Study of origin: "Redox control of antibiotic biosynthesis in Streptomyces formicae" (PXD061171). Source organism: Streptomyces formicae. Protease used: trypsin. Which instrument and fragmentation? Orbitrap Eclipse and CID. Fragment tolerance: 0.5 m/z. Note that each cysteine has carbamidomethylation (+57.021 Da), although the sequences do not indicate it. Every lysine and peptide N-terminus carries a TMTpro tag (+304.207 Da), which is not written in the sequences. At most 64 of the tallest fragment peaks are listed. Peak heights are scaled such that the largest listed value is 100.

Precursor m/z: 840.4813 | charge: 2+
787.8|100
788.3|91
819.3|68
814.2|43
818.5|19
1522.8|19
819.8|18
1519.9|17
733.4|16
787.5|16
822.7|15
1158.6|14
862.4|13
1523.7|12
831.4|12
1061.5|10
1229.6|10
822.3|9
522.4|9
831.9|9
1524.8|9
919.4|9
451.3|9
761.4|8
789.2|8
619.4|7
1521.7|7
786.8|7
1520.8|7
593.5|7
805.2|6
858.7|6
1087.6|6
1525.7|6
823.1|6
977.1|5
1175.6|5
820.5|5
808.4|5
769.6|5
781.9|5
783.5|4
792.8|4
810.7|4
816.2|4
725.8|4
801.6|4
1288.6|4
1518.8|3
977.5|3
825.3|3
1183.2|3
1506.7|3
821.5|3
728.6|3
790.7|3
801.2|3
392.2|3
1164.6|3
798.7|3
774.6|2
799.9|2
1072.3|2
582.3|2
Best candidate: SLNGGEGPAAAK, 0.99
PTMs: only the fixed ones
Chemical formula: C60[13C]14H124N16[15N]4O23
Error: -1.1 ppm
Cleavages seen: 9 of 11
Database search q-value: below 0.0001
Protein match: Putative pre-16S rRNA nuclease (KY5_1282c, A0A291Q3G0)
Location: 72-83
Neutral mass: 1678.948 Da
Order not shown by the fragments: P8-A9
Matched peaks: 392.2 [b(1)]; 451.3 [y(1)]; 522.4 [y(2)]; 593.5 [y(3)]; 619.4 [b(3)]; 733.4 [b(5)]; 761.4 [y(5)]; 818.5 [y(6)]; 831.4 [precursor-H2O++]; 862.4 [b(6)]; 919.4 [b(7)]; 1061.5 [y(9)]; 1087.6 [b(9)]; 1158.6 [b(10)]; 1175.6 [y(10)]; 1229.6 [b(11)]; 1288.6 [y(11)]